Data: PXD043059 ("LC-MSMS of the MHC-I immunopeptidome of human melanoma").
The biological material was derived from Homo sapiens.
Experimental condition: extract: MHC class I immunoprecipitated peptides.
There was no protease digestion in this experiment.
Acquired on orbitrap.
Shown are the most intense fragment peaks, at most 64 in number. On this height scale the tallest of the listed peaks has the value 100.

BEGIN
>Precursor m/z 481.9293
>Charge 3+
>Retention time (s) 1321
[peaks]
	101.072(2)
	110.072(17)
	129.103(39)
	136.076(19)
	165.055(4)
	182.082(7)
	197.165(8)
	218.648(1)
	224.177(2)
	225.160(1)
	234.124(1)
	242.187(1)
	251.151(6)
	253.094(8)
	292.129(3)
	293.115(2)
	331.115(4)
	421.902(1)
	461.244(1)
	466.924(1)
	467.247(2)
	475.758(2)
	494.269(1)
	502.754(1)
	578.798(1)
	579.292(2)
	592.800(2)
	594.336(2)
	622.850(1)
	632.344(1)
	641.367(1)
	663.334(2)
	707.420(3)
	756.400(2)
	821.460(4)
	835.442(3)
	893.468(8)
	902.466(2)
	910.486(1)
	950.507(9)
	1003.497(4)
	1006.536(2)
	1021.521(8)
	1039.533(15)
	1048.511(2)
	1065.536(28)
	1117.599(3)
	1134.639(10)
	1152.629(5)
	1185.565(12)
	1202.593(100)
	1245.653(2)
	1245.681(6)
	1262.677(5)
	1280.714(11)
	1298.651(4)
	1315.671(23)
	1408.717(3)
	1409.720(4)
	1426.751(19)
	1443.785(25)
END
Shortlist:
* KIHDENLRKQY | 0.99
Monoisotopic mass: 1442.7630 Da; Intensity explained: 60%; Precursor neutral mass: 1442.766 Da; Residues whose order the peaks leave open: none
Fragment annotation: 182.082 (y1 +Y), 594.336 (y4 +RKQ), 707.420 (y5 +L), 821.460 (y6 +N), 950.507 (y7 +E), 475.758 (y7^2), 1065.536 (y8 +D), 1202.593 (y9 +H), 1315.671 (y10 +I), 242.187 (b2 +KI), 494.269 (b4 +HD), 1006.536 (b8), 1134.639 (b9 +K), 292.129 (y2-18), 293.115 (y2-17), 467.247 (y7-17^2), 1048.511 (y8-17), 1185.565 (y9-17), 592.800 (y9-18^2), 1298.651 (y10-17), 224.177 (b2-18), 225.160 (b2-17), 1117.599 (b9-17), 1245.681 (b10-17), 622.850 (b10-18^2), 251.151 (IH internal), 253.094 (HD internal), 101.072 (imm(Q)), 110.072 (imm(H)), 136.076 (imm(Y))